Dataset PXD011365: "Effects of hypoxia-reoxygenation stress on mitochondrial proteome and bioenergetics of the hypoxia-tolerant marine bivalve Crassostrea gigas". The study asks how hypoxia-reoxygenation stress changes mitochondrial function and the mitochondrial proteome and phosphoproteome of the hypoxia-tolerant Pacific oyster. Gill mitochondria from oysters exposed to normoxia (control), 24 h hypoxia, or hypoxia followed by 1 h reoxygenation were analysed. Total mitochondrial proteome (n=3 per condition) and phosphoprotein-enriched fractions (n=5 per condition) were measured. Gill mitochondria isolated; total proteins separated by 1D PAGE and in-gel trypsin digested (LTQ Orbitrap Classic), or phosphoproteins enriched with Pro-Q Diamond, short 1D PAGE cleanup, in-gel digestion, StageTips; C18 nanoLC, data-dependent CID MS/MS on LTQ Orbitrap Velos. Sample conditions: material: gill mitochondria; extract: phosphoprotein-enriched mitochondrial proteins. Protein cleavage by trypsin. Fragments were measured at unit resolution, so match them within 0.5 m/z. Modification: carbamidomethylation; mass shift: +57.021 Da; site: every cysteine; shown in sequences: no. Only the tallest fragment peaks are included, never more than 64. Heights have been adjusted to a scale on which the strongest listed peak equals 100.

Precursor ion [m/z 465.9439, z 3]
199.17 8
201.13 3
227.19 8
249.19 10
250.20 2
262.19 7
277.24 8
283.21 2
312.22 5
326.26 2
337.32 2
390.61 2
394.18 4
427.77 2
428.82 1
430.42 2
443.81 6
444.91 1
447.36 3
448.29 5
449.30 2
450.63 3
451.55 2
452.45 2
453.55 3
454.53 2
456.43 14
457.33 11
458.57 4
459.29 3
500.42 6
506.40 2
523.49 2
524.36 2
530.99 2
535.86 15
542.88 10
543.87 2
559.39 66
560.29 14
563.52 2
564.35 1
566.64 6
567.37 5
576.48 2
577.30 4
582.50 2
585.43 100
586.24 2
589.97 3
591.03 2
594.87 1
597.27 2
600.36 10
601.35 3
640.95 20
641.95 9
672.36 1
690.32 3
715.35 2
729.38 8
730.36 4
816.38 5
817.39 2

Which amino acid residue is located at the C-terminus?
R, arginine.

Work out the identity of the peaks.
y8^2+: 500.42
y9^2+: 535.86
y10^2+: 585.43
b2: 227.19
b9^2+: 506.40
a2 or b4^2+: 199.17

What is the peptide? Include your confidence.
{"LIVAVEKEEIPR": "fairly confident"}